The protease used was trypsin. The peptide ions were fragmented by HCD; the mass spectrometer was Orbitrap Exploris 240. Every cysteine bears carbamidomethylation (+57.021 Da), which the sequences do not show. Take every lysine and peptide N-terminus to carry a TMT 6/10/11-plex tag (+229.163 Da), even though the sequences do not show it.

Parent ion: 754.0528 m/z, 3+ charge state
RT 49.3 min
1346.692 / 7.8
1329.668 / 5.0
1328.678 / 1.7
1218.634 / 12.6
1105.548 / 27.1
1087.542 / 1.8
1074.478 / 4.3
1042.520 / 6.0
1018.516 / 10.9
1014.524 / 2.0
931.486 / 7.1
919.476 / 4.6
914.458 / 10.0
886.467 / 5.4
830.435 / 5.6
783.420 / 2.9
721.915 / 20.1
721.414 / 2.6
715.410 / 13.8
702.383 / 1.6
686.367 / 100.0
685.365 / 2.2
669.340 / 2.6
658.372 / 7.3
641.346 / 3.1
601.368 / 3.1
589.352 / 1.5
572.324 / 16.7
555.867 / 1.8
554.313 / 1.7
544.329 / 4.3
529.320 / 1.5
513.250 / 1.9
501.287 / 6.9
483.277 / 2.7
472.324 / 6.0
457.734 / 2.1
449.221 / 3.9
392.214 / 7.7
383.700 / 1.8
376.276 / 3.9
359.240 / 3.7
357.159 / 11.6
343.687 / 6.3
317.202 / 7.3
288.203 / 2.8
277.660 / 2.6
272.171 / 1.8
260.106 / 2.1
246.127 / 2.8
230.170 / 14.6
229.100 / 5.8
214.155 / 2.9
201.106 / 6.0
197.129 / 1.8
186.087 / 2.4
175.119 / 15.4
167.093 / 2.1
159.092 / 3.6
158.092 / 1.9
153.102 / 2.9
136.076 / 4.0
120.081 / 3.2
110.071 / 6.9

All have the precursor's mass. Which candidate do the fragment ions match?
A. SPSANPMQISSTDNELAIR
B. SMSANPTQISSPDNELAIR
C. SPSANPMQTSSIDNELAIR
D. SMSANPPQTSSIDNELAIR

Option A: SPSANPMQISSTDNELAIR. Matching b and y ions: 20 for A, 9 for B, 16 for C and 12 for D.

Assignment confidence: 99%
Identified fragments:
ion	m/z
y1	175.119
y2	288.203
y3	359.240
y4	472.324
y5	601.368
y6	715.410
y7	830.435
y8	931.486
y9	1018.516
y10	1105.548
y11	1218.634
y12	1346.692
b1	317.202
b3	501.287
b4	572.324
b5	686.367
b6	783.420
b7	914.458
b8	1042.520
b11	1329.668
y1-17	158.092
y8-17^2	457.734
y10-18	1087.542
y12-18	1328.678
b3-18	483.277
b4-18	554.313
b5-17	669.340
a4	544.329
a5	658.372
a7	886.467
a8	1014.524
internal AN	186.087
internal PM-28	201.106
internal PM	229.100
internal MQ	260.106
internal PMQ	357.159
tag ion	230.170